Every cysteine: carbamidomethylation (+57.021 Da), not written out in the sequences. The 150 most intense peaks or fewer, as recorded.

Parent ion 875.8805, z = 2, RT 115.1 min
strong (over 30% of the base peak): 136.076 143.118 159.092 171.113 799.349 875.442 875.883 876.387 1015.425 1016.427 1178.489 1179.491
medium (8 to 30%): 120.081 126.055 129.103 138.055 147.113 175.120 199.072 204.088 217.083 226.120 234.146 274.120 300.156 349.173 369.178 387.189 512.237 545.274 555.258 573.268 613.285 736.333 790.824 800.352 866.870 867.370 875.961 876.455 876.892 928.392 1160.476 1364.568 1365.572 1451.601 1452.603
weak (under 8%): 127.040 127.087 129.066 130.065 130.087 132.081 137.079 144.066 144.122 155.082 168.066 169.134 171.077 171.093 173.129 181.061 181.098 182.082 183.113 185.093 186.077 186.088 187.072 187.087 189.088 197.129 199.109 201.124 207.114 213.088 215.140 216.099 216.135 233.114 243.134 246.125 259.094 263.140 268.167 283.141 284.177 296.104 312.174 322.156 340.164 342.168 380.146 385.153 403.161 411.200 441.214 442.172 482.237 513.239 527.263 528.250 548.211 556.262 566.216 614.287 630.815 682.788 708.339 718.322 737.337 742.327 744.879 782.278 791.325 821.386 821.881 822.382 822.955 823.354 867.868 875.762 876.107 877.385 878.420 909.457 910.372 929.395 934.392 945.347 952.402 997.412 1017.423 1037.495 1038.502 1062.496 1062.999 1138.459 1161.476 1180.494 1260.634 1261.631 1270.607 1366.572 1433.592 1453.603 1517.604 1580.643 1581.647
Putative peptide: GIESWYSEGETYDSK - 0.99
PTMs: none
Formula: C77H107N17O30
Explained peaks: 129.103 [y1-H2O], 130.087 [y1-NH3], 136.076 [immonium Y], 137.079 [immonium Y isotope], 143.118 [a2], 144.122 [a2 isotope], 147.113 [y1], 159.092 [immonium W], 171.113 [b2], 187.072 [internal-EG], 189.088 [internal-ES-CO], 199.072 [internal-ES-H2O], 215.140 [internal-IE-CO], 216.135 [y2-H2O], 217.083 [internal-ES], 234.146 [y2], 243.134 [internal-IE], 246.125 [internal-SW-CO], 274.120 [internal-SW], 300.156 [b3], 349.173 [y3], 369.178 [b4-H2O], 380.146 [internal-YSE], 385.153 [internal-ESW-H2O], 387.189 [b4], 403.161 [internal-ESW], 512.237 [y4], 513.239 [y4 isotope], 545.274 [a5], 555.258 [b5-H2O], 556.262 [b5-H2O isotope], 573.268 [b5], 613.285 [y5], 614.287 [y5 isotope], 682.788 [y11 2+], 708.339 [a6], 718.322 [b6-H2O], 736.333 [b6], 737.337 [b6 isotope], 742.327 [y6], 790.824 [y13 2+], 791.325 [y13 2+ isotope], 799.349 [y7], 800.352 [y7 isotope], 866.870 [precursor-H2O 2+], 867.370 [precursor-H2O 2+ isotope], 867.868 [precursor-H2O 2+ 2nd isotope], 875.883 [precursor 2+], 876.387 [precursor 2+ isotope], 876.892 [precursor 2+ 2nd isotope], 928.392 [y8], 929.395 [y8 isotope], 934.392 [b8-H2O], 952.402 [b8], 997.412 [y9-H2O], 1015.425 [y9], 1016.427 [y9 isotope], 1017.423 [y9 2nd isotope], 1160.476 [y10-H2O], 1161.476 [y10-H2O isotope], 1178.489 [y10], 1179.491 [y10 isotope], 1180.494 [y10 2nd isotope], 1364.568 [y11], 1365.572 [y11 isotope], 1366.572 [y11 2nd isotope], 1433.592 [y12-H2O], 1451.601 [y12], 1452.603 [y12 isotope], 1453.603 [y12 2nd isotope], 1517.604 [b13], 1580.643 [y13], 1581.647 [y13 isotope]

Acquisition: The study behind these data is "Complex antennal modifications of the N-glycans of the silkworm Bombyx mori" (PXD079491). This sample is of Bombyx mori origin. The digestion used trypsin. Which instrument and fragmentation? Q Exactive HF and HCD.